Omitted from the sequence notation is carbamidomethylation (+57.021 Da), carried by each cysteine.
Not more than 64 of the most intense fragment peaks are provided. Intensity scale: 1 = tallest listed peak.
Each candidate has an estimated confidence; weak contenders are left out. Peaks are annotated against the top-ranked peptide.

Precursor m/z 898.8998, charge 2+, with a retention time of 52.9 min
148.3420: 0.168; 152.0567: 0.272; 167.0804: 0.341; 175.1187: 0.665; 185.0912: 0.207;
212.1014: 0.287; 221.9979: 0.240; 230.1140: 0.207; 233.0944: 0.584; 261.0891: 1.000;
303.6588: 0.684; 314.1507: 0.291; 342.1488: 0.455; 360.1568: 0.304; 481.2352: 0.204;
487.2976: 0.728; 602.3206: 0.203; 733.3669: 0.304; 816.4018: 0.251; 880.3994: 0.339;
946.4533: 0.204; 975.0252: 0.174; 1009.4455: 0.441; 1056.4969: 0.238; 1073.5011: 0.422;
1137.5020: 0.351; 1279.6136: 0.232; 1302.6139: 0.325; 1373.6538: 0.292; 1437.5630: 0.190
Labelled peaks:
175.1187  y1
487.2976  y4
602.3206  y5
733.3669  y6
880.3994  y7
1009.4455  y8
1137.5020  y9
261.0891  b2
360.1568  b3
816.4018  y7-CH4SO
1073.5011  y9-CH4SO
1302.6139  y11-CH4SO
1373.6538  y12-CH4SO
342.1488  b3-H2O
233.0944  a2
212.1014  internal TQ-H2O
230.1140  internal TQ
ID: EMVATQQEM[Oxidation]MDAQLR
Confidence: 0.95
Mods: oxidation on M9
Formula: C71H121N21O27S3
Calculated monoisotopic mass: 1795.7903 Da
Precursor mass error: -2.9 ppm
Share of listed intensity explained: 68%
Bonds covered: 9 of 14
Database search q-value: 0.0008
Protein: NADH dehydrogenase [ubiquinone] 1 beta subcomplex subunit 7 (NDUFB7, P17568)
Taxon: Homo sapiens
Measured neutral mass: 1795.785 Da

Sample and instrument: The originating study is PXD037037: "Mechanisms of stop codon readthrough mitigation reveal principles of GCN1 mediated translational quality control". The study covers Caenorhabditis elegans and Homo sapiens. The sample was digested using trypsin. Spectra were acquired by HCD fragmentation; the instrument was Q Exactive HF.